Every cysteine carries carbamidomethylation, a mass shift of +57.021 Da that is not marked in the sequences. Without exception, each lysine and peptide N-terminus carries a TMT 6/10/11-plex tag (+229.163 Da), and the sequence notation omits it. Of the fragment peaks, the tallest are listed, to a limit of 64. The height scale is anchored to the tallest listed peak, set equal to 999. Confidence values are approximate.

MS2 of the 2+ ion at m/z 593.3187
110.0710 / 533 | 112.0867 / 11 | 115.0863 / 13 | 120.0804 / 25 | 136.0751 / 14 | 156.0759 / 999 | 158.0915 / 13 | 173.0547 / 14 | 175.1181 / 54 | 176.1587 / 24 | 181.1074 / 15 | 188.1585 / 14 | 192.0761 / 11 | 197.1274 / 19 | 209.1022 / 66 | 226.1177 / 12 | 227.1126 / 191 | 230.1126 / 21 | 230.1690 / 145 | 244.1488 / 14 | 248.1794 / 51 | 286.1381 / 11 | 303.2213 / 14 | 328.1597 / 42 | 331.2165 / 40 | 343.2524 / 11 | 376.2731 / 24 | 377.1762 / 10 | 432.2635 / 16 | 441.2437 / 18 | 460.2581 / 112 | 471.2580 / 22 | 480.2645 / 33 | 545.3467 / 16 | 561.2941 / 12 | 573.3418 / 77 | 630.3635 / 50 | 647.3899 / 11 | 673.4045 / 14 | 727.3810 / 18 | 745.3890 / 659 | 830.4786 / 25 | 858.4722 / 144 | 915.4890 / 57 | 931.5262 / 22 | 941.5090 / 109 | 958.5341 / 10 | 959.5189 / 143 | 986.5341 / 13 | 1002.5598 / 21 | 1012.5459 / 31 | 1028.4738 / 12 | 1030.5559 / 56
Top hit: TELGDITAH (confident, 99%)
Molecular formula: C48[13C]4H85N12[15N]O18
Matched intensity: 87%
Bond coverage: 8 of 8
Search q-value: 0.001
Species: Nematostella vectensis
Order taken from the database: none
Annotated peaks:
- 110.0710: immonium H
- 156.0759: y(1)
- 173.0547: internal GD
- 209.1022: y(2)-18
- 227.1126: y(2)
- 230.1690: tag ion
- 286.1381: internal LGD
- 303.2213: a(1)
- 328.1597: y(3)
- 331.2165: b(1)
- 432.2635: a(2)
- 441.2437: y(4)
- 460.2581: b(2)
- 545.3467: a(3)
- 573.3418: b(3)
- 630.3635: b(4)
- 727.3810: b(5)-18
- 745.3890: b(5)
- 830.4786: a(6)
- 858.4722: b(6)
- 931.5262: a(7)
- 941.5090: b(7)-18
- 959.5189: b(7)
- 1002.5598: a(8)
- 1012.5459: b(8)-18
- 1030.5559: b(8)

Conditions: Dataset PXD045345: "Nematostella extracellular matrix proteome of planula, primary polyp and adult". The sample comes from Nematostella vectensis. Conditions of this sample: material: decellularized mesoglea (extracellular matrix). Protease: trypsin. Instrument for these spectra: Q Exactive.